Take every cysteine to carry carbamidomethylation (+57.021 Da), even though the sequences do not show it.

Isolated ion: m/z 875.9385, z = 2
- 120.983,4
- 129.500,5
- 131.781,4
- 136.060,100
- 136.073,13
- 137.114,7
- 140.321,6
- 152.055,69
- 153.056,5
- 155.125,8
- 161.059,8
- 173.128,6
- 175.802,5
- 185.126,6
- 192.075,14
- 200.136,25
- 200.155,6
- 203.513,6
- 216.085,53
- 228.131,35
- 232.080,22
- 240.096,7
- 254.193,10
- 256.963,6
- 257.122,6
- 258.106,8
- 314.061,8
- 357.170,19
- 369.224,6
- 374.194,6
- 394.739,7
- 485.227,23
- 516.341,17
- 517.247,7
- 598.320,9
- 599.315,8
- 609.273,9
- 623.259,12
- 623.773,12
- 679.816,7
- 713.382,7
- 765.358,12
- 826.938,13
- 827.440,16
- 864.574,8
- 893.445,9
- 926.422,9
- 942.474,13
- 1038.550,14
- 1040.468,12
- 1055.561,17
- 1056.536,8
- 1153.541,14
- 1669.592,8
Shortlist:
1. NLEQILNGGES[+79.9663]PK[+8.0142]QK[+8.0142]: near certain, 99%
Chemical formula: C58[13C]12H120N17[15N]4O28P
Calculated mass: 1749.8633 Da
Intensity explained: 32%
Bond coverage: 8 of 14
Source protein: Striatin-3 (STRN3, Q13033)
Location: 219-233
Species: Homo sapiens
Residues whose order the peaks leave open: N1-L2, G8-S11, P12-Q14
Peak labels: 137.11 -> y1-H2O, 155.13 -> y1, 200.14 -> a2, 228.13 -> b2, 357.17 -> b3, 485.23 -> b4, 516.34 -> y4, 598.32 -> b5, 713.38 -> y13-H3PO4++, 826.94 -> precursor-H3PO4++, 827.44 -> precursor-H3PO4++ iso1, 926.42 -> y8, 942.47 -> y9-H3PO4, 1040.47 -> y9, 1055.56 -> y10-H3PO4, 1153.54 -> y10

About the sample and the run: This one is from Homo sapiens. Data acquired on Orbitrap Fusion.